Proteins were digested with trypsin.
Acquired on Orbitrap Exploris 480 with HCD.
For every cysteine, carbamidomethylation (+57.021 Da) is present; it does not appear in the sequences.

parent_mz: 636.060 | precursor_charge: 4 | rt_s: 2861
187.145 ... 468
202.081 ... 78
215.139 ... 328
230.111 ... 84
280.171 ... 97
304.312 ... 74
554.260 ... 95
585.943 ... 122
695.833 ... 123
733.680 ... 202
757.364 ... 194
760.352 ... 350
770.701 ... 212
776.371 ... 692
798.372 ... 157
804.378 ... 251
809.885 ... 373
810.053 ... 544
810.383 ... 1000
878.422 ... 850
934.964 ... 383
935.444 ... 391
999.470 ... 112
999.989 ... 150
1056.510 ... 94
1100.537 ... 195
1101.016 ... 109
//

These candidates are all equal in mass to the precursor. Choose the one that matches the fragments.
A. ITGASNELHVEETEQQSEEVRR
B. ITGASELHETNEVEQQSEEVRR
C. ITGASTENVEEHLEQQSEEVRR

Pick A, ITGASNELHVEETEQQSEEVRR. Matched b and y ions stand at 14 for A, 8 for B and 7 for C.

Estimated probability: 99%
Ions assigned: 810.383 (y21+++ 13C); 878.422 (y14++); 776.371 (y20+++); 810.053 (y21+++); 187.145 (a2); 934.964 (y15++); 809.885 (y13++); 760.352 (y12++); 215.139 (b2); 733.680 (y18+++); 757.364 (y19+++); 695.833 (y11++); 585.943 (y14+++); 999.470 (y16++); 280.171 (y4++); 1056.510 (y17++)